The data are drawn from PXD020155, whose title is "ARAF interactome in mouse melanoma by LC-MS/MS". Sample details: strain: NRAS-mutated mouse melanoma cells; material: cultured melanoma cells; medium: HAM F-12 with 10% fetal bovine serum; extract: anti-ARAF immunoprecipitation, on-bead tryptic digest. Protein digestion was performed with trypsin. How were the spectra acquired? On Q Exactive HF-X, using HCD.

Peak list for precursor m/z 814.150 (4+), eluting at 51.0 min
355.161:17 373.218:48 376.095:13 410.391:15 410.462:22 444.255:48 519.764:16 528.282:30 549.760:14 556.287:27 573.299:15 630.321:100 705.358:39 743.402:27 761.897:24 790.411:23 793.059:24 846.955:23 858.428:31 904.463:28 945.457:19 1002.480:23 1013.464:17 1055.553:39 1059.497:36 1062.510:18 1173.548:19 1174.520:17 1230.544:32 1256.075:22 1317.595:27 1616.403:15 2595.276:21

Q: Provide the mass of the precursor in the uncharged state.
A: 3252.571 Da, obtained as 4 × (m/z − 1.00728).

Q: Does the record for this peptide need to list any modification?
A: No, there is none to report.

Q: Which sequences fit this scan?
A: GGRGIDKTNGVPEQIGLDESGGGGGSDLGEAPTR
Certainty: near certain, 99%

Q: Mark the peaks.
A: 355.161 -> PEQ internal | 373.218 -> y3 | 444.255 -> y4 | 519.764 -> b11-NH3++ | 528.282 -> b11++ | 549.760 -> y12-H2O++ | 556.287 -> b6 | 573.299 -> y5 | 630.321 -> y6 | 705.358 -> b14++ | 743.402 -> y7 | 761.897 -> b15++ | 790.411 -> b16++ | 846.955 -> b17++ | 858.428 -> y8 | 904.463 -> b18++ | 945.457 -> y9 | 1002.480 -> y10 | 1055.553 -> b11 | 1059.497 -> y11 | 1173.548 -> y13 | 1256.075 -> b27++ | 1317.595 -> y15

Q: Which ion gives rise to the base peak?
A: The ion y6 accounts for m/z 630.321: the last 6 residues (GEAPTR), charge 1+.